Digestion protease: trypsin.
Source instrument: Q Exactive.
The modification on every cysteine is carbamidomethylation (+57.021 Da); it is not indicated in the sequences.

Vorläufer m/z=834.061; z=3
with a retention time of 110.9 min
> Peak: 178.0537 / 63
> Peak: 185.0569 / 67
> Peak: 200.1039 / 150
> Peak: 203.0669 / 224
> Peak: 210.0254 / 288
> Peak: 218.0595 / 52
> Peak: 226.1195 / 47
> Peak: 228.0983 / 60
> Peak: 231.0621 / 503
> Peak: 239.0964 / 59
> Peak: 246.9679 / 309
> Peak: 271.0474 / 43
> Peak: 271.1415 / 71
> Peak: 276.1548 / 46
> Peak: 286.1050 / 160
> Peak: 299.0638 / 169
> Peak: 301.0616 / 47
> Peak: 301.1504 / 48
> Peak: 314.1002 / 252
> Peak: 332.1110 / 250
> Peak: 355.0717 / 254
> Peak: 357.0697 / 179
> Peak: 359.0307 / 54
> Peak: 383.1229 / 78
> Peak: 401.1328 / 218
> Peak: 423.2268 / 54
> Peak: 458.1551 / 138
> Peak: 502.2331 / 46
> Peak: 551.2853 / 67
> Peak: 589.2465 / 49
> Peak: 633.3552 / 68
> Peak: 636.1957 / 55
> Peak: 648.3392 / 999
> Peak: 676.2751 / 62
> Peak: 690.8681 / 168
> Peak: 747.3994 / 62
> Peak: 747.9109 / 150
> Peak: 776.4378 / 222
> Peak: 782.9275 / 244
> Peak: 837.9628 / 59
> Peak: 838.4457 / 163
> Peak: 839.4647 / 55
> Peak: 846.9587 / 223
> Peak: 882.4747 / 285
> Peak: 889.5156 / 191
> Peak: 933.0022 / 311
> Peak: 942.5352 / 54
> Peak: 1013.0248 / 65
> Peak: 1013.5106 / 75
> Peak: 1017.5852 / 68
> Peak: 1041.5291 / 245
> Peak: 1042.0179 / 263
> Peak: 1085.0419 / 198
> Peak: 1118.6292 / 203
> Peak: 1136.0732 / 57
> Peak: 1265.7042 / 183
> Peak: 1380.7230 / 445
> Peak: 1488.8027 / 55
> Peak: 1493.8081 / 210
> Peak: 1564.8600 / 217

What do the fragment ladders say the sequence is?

Neutral mass 2499.161 Da (precursor m/z 834.061, 3+).

y series from the C-terminal end, starting value H2O + H+ (19.018):
y2 276.1548: +257.1370 = a gap (could be E + K, or R + T, in either order)
y3 423.2268: +147.0720 = F
y4 551.2853: +128.0585 = Q
y5 648.3392: +97.0539 = P
y6 776.4378: +128.0986 = K
y7 889.5156: +113.0778 = L/I
y8 1017.5852: +128.0696 = Q
y9 1118.6292: +101.0440 = T
y10 1265.7042: +147.0750 = F
y11 1380.7230: +115.0188 = D
y12 1493.8081: +113.0851 = L/I
y13 1564.8600: +71.0519 = A
Delta (MH+ - last y): 935.31 = a stretch that the mass alone does not identify

b series, reading in from the N-terminus, initial value a proton (1.007):
b2 231.0621: +230.0548 = possibly D + D
b3 332.1110: +101.0489 = T
b? 636.1957: +304.0847 = a stretch that the mass alone does not identify

The complement of y 1564.8600 lies 300.12 from b 636.1957: a gap (could be H + Y, or N + W, in either order)

Result: [230.0548]T[304.0847][300.12]ALDFTQLKPQF[257.1370], incomplete where a mass is shown. Leu and Ile weigh the same, so both are written L.

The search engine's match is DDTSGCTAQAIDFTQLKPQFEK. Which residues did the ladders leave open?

DD accounts for the 230.0548 gap (calc. 230.054).
SGC[+57.0215] accounts for the 304.0847 gap (calc. 304.084).
TAQ accounts for the 300.12 gap (calc. 300.143).
EK accounts for the 257.1370 gap (calc. 257.138).
The peptide's calculated mass is 2499.159 Da.

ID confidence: 0.99
Fragment annotation: y5 at 648.34, b2 at 231.06, y11 at 1380.72, y16^2+ at 933.00, y15^2+ at 882.47, b3-H2O at 314.10, b3 at 332.11, y18^2+ at 1041.53, y13^2+ at 782.93, a2 at 203.07, y14^2+ at 846.96, y6 at 776.44, b4-H2O at 401.13, y13 at 1564.86, y12 at 1493.81, y9 at 1118.63, y19^2+ at 1085.04, y7 at 889.52, y10 at 1265.70, y11^2+ at 690.87, y14-NH3^2+ at 838.45, int(AQ) at 200.10, b5-H2O at 458.16, int(AQA) at 271.14, y8 at 1017.59, y10^2+ at 633.36, y4 at 551.29, y17^2+ at 1013.02, y12^2+ at 747.40, y14-H2O^2+ at 837.96, b6 at 636.20, y3 at 423.23, int(GC) at 218.06, int(TAQ) at 301.15, int(PQ) at 226.12, y2 at 276.15, int(PQFE) at 502.23